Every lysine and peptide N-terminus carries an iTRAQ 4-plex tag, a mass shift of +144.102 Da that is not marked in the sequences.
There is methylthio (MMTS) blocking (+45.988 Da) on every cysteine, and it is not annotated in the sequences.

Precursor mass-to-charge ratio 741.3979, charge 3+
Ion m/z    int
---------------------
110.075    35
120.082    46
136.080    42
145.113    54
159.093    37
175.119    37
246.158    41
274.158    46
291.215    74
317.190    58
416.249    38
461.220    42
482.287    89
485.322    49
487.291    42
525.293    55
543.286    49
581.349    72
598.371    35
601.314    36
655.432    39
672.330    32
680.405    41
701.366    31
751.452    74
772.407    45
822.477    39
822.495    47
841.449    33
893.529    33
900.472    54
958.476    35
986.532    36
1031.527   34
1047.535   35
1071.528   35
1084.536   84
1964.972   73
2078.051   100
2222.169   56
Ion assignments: 175.119 is y1 +R; 246.158 is y2 +A; 317.190 is y3 +A; 900.472 is y8; 1047.535 is y9 +F; 1964.972 is y18; 487.291 is b4; 2222.169 is p; 120.082 is imm F
Proposed sequence: LSAAAQAFRDFLLNQDAAR
Match confidence: 90%
Elemental formula: C95[13C]3H156N29[15N]O29; Calculated mass: 2221.1725 Da; Error: -0.3 ppm; Matched intensity: 23%; Bonds covered: 7 of 18; Observed mass: 2221.172 Da; Residues the ladder does not order: S2-A4, A5-D10, L12-D16

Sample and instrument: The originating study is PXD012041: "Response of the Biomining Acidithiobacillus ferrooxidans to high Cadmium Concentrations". Biological source: Acidithiobacillus ferrooxidans ATCC 53993. Sample conditions: strain: ATCC 53993; material: cells; itraq mix: control (114), adapted to 100 mM CdSO4 (115), 60 min shock in 75 mM CdSO4 (116). Peptides were produced with trypsin as the protease. Measurements were performed with TripleTOF 5600 as the instrument.